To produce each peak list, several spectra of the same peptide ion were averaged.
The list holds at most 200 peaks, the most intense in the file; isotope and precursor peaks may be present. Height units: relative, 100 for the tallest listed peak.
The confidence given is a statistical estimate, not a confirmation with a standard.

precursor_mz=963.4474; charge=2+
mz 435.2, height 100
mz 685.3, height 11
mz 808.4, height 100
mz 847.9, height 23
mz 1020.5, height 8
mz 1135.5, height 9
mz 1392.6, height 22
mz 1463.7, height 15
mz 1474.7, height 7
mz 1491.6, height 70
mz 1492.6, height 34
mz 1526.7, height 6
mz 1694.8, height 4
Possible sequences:
1. HSTTPNGIPDDQEVPTAF: 0.90
PTMs: none | Matched intensity: 89% | Source protein: Sodium/glutamate symporter (gltS, P0AER8) | Protein positions: 186-203 | Organism: Escherichia coli
Assignments: 435.2 -> y4+, 808.4 -> b8+, 1491.6 -> b14+, 1492.6 -> b14+ 13C, 1392.6 -> b13+, 1463.7 -> a14+, 1135.5 -> b11+, 1020.5 -> b10+, 1474.7 -> b14-NH3+

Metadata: Sample organism: Escherichia coli. The fragmentation method was HCD. Fragment tolerance: 0.5 m/z.